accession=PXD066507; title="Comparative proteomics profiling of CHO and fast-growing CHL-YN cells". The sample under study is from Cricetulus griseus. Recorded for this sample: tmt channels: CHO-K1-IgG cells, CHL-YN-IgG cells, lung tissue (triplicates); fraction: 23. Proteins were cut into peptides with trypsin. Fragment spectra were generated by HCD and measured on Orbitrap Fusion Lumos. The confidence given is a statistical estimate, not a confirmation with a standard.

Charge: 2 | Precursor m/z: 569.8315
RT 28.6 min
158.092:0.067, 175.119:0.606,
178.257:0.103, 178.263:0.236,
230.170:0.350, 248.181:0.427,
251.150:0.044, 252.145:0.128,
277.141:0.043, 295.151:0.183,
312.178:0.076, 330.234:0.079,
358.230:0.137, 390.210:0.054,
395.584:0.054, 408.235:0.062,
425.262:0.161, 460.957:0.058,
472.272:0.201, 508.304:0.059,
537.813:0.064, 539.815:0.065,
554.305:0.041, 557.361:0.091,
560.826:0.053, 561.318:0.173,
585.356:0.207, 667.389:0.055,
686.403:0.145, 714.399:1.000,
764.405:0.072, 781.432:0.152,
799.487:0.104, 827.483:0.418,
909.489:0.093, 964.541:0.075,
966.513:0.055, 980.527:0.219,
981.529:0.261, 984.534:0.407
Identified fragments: y1 (175.119), y2 (312.178), y3 (425.262), y4 (554.305), y5 (667.389), y6 (781.432), b1 (358.230), b2 (472.272), b3 (585.356), b4 (714.399), b5 (827.483), b6 (964.541), y1-NH3 (158.092), y2-NH3 (295.151), y3-NH3 (408.235), y6-NH3 (764.405), a1 (330.234), a3 (557.361), a4 (686.403), a5 (799.487), parent-H2O++ (560.826), parent-NH3++ (561.318), internal-IH (251.150), cleaved tag (230.170)
Ranked matches:
1. (+229.16)-QNLEIHR [0.99]
Modified residues: a TMT 6/10/11-plex tag on the N-terminus; Elemental formula: C46[13C]4H84N15[15N]O14; Mass error: +2.4 ppm; Matched intensity: 66%; Backbone bonds with an ion: 6 of 6; Precursor neutral mass: 1137.648 Da